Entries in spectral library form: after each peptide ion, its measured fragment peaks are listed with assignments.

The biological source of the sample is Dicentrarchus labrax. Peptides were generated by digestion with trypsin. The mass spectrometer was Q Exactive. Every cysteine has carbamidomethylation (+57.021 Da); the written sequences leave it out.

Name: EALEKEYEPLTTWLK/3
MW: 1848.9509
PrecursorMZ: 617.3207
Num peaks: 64
129.066 6
129.102 40 y1-H2O
130.065 7
130.086 10 y1-NH3
136.076 52 immonium Y
147.113 19 y1
155.082 8
155.118 17
159.092 19 immonium W
173.092 17 a2
175.119 13
183.077 10 b2-H2O
183.149 100
185.165 33
201.087 9 b2
201.124 8
203.122 10
211.144 61
212.103 7
213.159 15
227.114 8
240.134 15
243.134 7
247.111 30
258.145 6
260.197 7 y2
261.157 7
268.166 9
275.106 16
296.161 10 b3-H2O
312.192 7 internal PLT
358.212 15
371.172 7
429.758 11 y7(2+)
443.744 7
446.275 11 y3
511.260 17
532.241 6
545.304 7
547.325 14 y4
550.249 13 internal EKEY
551.223 23
571.322 9
648.372 38 y5
653.302 8
660.404 7
664.305 33
671.314 14
682.341 23 b6-H2O
716.395 6
740.284 8
761.457 15 y6
762.413 11
788.463 9
792.378 8
810.389 9
811.376 91
845.404 13 b7-H2O
857.484 26
858.506 37 y7
881.455 6
886.481 24
924.462 24
1021.514 52
Probability: 90%

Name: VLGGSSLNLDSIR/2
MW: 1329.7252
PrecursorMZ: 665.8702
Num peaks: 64
101.071 2
110.072 7
120.081 7
129.102 3
136.076 5
143.118 3 internal LG-CO
145.061 2 internal GS
157.061 2
169.097 2
171.113 6 internal LG
173.128 3 internal SL-CO
175.119 13 y1
183.149 2
184.072 2 internal GGS-H2O
185.165 100 a2
197.129 2
199.181 2
201.123 2 internal SL
202.082 3 internal GGS
213.160 29 b2
227.175 3
228.134 6 internal LN
237.135 2
253.093 2
270.145 3
270.181 4 b3
271.104 3
282.181 2
283.140 2
288.203 3 y2
297.156 3 internal SLN-H2O
315.166 3 internal SLN
356.192 2
366.178 2
374.202 2
375.235 26 y3
384.188 3
402.199 2 internal SSLN
490.262 16 y4
497.271 2
536.284 2
550.788 2 y11-H2O(2+)
603.346 15 y5
607.330 2 y12-H2O(2+)
612.292 2
616.334 3 y12(2+)
621.328 2
642.331 2
700.360 3 y6-NH3
709.364 2
717.388 37 y6
830.473 17 y7
852.468 3
858.389 2
874.440 3
909.489 5
917.505 22 y8
973.506 2
1004.536 11 y9
1061.558 12 y10
1100.571 5 y11-H2O
1101.561 6 y11-NH3
1118.580 93 y11
1231.663 5 y12
Probability: 99%

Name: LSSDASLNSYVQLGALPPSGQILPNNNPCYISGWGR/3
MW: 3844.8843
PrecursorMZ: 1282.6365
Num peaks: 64
282.145 5 internal PPS
299.172 4 internal QLG
326.146 4 internal PNN
339.166 4 internal PPSG
341.219 13 internal VQL
356.194 9
370.172 8 internal PSGQ
418.220 4 y3
439.230 6 internal LPNN
440.189 4 internal PNNN
467.225 30 internal PPSGQ
474.222 4 b5
475.243 12 y4
488.289 3
552.315 17
562.274 30 y5
580.310 42 internal PPSGQI
596.338 6 internal PSGQIL
665.398 18
675.355 12 y6
693.394 54
761.397 7
767.847 8 y13(2+)
806.475 4
824.389 4 y14(2+)
838.421 8 y7
874.482 6
934.536 4
973.547 4
998.450 5 y8
1058.599 4
1095.507 52 y9
1105.531 6 y20-NH3(2+)
1106.028 10 y20-NH3(2+) iso1
1114.041 65 y20(2+)
1114.543 99 y20(2+) iso1
1132.578 7
1133.566 3
1137.542 4 b11
1209.549 12 y10
1237.657 3
1248.591 5
1265.595 6 b12
1323.595 6 y11
1324.598 8 y11 iso1
1378.691 4 b13
1437.644 4 y12
1453.732 7
1454.744 7
1489.723 5 b15-NH3
1506.747 5 b15
1517.664 9 y13-NH3
1534.688 100 y13
1551.658 5
1552.681 4
1600.807 5
1601.805 7 b16-H2O
1620.830 5
1647.773 22 y14
1760.854 6 y15
1788.882 4
1946.948 9
2131.031 5
2227.082 8 y20
Probability: 99%

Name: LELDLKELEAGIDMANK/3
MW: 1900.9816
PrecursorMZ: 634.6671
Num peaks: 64
143.118 10 internal GI-CO
147.113 10 y1
152.107 4
171.113 4 internal GI
197.128 10
201.123 5 internal LD-CO
215.139 100 a2
219.079 5 internal DM-CO
225.123 4 b2-H2O
226.118 8
229.118 11 internal LD
240.134 4
242.186 13 internal LK
243.134 71 b2
244.129 6 y2-NH3
247.075 7 internal DM
261.156 27 y2
286.139 7 internal GID
297.155 4
318.112 6 internal DMA
332.193 17 y3
340.150 7 internal ELD-H2O
342.202 5 internal LDL
353.218 4 internal LKE-H2O
356.218 4 b3
358.160 8 internal ELD
371.228 8 internal LKE
372.176 4 internal ELE
463.233 27 y4
468.209 4
468.246 4
471.244 9 b4
486.256 5 internal DLKE
488.216 4
500.270 5 internal KELE
578.260 44 y5
581.329 6
584.330 5 b5
599.339 15
659.836 7 y12(2+)
691.343 8 y6
710.374 6
712.423 10 b6
716.379 6 y13(2+)
728.387 7
748.365 43 y7
773.893 5 y14(2+)
819.401 35 y8
823.455 6 b7-H2O
830.434 9 y15(2+)
841.465 19 b7
856.440 4
895.458 4
912.500 5
930.432 6 y9-H2O
948.445 20 y9
954.556 4 b8
969.526 5
970.513 4
1061.528 24 y10
1083.596 4 b9
1172.563 7 y11-H2O
1190.572 26 y11
1318.665 4 y12
Probability: 99%

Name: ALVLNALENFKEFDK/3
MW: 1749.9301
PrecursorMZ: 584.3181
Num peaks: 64
129.066 7
129.102 62 y1-H2O
130.065 11
130.086 12 y1-NH3
136.076 37
143.118 12
147.113 20 y1
157.133 100 a2
158.092 27
159.091 20
169.133 9
171.113 14
175.086 12
175.119 34
185.092 9
185.128 78 b2
185.165 34
186.087 12
197.129 17
201.123 12
211.107 8
213.087 9
213.160 18
215.139 9
228.134 33
229.118 9
234.496 7
239.175 9
260.197 11
262.139 7 y2
282.144 7
283.349 8
284.197 17 b3
288.203 7
299.171 25 internal LNA
327.203 8 internal VLN
334.154 8
345.224 20
409.208 8 y3
441.198 13
500.354 8
520.240 8 y4-H2O
538.253 10 y4
560.310 9
615.383 15
620.815 10 y10(2+)
674.358 9
677.832 15 y11(2+)
702.398 7
728.470 12
734.379 8 y12(2+)
795.367 9
807.367 11
843.493 15
899.528 7
927.455 18 y7
973.539 9
1038.495 9 y8-H2O
1056.501 27 y8
1081.857 7
1169.582 19 y9
1240.623 10 y10
1354.653 8 y11
1446.909 7
Probability: 99%

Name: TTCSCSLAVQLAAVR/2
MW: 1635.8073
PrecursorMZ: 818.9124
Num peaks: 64
120.081 100
129.102 43
130.086 17
133.043 38 immonium C(cam)
136.076 73
147.112 22
155.118 14
157.097 15
169.133 18
175.119 49 y1
183.112 14
184.078 13
185.092 26 b2-H2O
193.097 13
196.769 13
197.128 21
200.139 87
204.134 17
211.107 21
215.139 15
228.134 70
244.165 18
261.159 22
267.149 22
291.166 18
299.139 19
341.146 63
341.218 35
395.203 23
412.181 17
428.249 19
477.266 18
529.344 13 y5
628.367 14
657.401 24 y6
756.475 27 y7
797.358 16
827.511 60 y8
852.337 13
884.392 17
906.425 15
940.598 14 y9
955.433 20
964.455 13
976.556 18
984.409 12
999.397 15
1027.625 38 y10
1076.406 23
1084.474 31
1086.429 16
1095.534 13
1173.464 21
1177.452 16
1187.659 22 y11
1192.630 13
1260.507 14
1274.691 20 y12
1294.608 23
1357.549 26
1407.682 15
1408.673 22
1525.247 13
1586.613 13
Probability: 99%